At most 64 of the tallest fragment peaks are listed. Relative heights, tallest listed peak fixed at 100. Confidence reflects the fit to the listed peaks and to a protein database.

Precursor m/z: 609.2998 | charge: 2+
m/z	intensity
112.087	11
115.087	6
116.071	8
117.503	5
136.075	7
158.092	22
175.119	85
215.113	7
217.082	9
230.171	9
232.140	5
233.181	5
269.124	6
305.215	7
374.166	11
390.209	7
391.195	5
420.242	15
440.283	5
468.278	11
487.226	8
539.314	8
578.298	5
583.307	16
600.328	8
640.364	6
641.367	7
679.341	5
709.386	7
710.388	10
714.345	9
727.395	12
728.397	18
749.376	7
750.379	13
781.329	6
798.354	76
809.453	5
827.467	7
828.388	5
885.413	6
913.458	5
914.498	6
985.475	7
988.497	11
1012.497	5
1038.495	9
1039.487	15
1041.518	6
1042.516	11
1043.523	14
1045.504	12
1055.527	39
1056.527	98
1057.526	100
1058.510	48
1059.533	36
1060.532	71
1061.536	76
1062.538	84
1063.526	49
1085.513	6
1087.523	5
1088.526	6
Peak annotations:
ion	m/z
imm(R-NH3)	112.087
imm(Y)	136.075
y1-NH3+	158.092
y1+	175.119
y2-NH3+	215.113
y2+	232.140
whole tag	305.215
y4+	390.209
b1+	420.242
y5-NH3+	487.226
b2+	583.307
b3+	714.345
y7-NH3+	781.329
y7+	798.354
b4+	828.388
b5+	885.413
Best hit: (+304.21)-DYMNGTGR
Conf.: 99%
Modified residues: a TMTpro tag on the N-terminus
Elemental formula: C44[13C]7H81N13[15N]2O17S
Calculated mass: 1216.5831 Da
Mass error: +1.6 ppm
Explained intensity: 24%
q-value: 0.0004
Protein: Nicotinamide/nicotinic acid mononucleotide adenylyltransferase 1 (NMNAT1, Q9HAN9)
Residues: 33-40
Organism: Homo sapiens
Looks chimeric with: (+304.21)-YATSVSER, 2+, precursor 608.83. Ions: y3+ 391.195, b2+ 539.314, b3+ 640.364, b4+ 727.395, y7+ 749.376

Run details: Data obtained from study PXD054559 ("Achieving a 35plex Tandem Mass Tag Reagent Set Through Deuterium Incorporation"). The analysed material came from Homo sapiens. Conditions of this sample: material: cells. Protein cleavage by trypsin. Peptide fragmentation: HCD.